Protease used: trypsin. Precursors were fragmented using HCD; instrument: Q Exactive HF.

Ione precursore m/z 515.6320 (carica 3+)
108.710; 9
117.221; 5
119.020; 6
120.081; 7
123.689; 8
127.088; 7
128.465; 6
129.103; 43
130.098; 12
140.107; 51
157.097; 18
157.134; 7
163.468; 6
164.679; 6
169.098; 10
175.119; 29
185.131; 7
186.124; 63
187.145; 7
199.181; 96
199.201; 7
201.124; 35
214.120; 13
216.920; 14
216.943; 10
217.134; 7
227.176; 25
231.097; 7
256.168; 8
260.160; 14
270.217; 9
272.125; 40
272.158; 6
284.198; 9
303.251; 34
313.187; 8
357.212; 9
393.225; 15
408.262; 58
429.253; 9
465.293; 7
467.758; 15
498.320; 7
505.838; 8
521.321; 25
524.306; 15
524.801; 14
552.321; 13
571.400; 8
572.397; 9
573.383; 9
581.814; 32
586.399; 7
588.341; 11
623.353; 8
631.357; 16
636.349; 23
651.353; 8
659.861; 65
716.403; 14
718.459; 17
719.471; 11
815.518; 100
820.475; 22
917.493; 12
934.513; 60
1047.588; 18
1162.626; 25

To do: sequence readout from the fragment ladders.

The precursor has m/z 515.6320 and charge 3+, which gives a neutral mass of 1543.874 Da.

Series: y; read from: C-terminus; start: water plus a proton (19.018):
y1 175.119: +156.101 = R
y3 393.225: +218.106 = possibly A + F
y4 521.321: +128.096 = K
y5 636.349: +115.028 = D
y ion 820.475: +184.126 = possibly A + L/I
y ion 934.513: +114.038 = N
y ion 1047.588: +113.075 = L/I
y ion 1162.626: +115.038 = D
The gap from the last y ion to the whole peptide (MH+) is 382.26, which corresponds to an open gap

Reading the b ions from the N-terminus, with a proton (1.007) as the start:
b2 227.176: +226.169 = possibly L/I + L/I
b3 284.198: +57.022 = G

The complement of y 1162.626 lies 99.06 from b 284.198: V

Reading, N- to C-terminus: <226.169>GVDLN<184.126>DK<218.106>R (unresolved stretches are given as masses). L stands for leucine or isoleucine, which have the same mass.

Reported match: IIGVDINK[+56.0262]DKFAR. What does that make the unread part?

Gap 226.169 -> II (226.168)
Gap 184.126 -> K[+56.0262] (184.121)
Gap 218.106 -> FA (218.106)
Calculated mass 1543.872 Da; observed 1543.874 Da.

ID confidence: 90%
Matched peaks: [(199.181, "a2+"), (659.861, "y11++"), (934.513, "y7+"), (129.103, "internal GV-CO"), (272.125, "internal GVD"), (581.814, "y9++"), (175.119, "y1+"), (227.176, "b2+"), (1162.626, "y9+"), (521.321, "y4+"), (636.349, "y5+"), (820.475, "y6+"), (1047.588, "y8+"), (157.097, "internal GV"), (524.306, "y8++"), (393.225, "y3+"), (467.758, "y7++"), (716.403, "y12++"), (917.493, "y7-NH3+"), (284.198, "b3+"), (651.353, "y11-NH3++"), (120.081, "imm(F)")]